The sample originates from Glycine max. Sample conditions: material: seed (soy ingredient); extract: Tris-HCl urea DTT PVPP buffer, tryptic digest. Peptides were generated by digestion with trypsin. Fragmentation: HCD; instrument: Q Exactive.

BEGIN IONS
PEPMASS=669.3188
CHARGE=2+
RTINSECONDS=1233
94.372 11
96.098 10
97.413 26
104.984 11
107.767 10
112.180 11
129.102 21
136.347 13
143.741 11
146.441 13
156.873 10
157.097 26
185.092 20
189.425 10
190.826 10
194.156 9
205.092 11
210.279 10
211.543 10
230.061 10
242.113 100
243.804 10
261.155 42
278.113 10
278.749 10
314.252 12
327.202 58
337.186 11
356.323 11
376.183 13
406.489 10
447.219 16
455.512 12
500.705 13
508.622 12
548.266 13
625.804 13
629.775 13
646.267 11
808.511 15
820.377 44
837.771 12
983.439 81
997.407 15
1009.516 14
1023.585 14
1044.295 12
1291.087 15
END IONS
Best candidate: SPGIYNSATADNK
Reliability: 99%
Mods: none
Bonds covered: 9 of 12
Protein: Late embryogenesis abundant protein ECP63-like domain-containing protein (LOC100786618, I1L957)
Residues: 117-129
Protein's organism: Glycine max
Observed mass: 1336.623 Da
Marked peaks: b(3) = 242.113; y(9) = 983.439; y(8) = 820.377; y(2) = 261.155; a(2) = 157.097; y(1)-H2O = 129.102; b(2) = 185.092; y(4) = 447.219; y(3) = 376.183; y(5) = 548.266; y(12)^2 = 625.804; b(4)-H2O = 337.186; internal YN = 278.113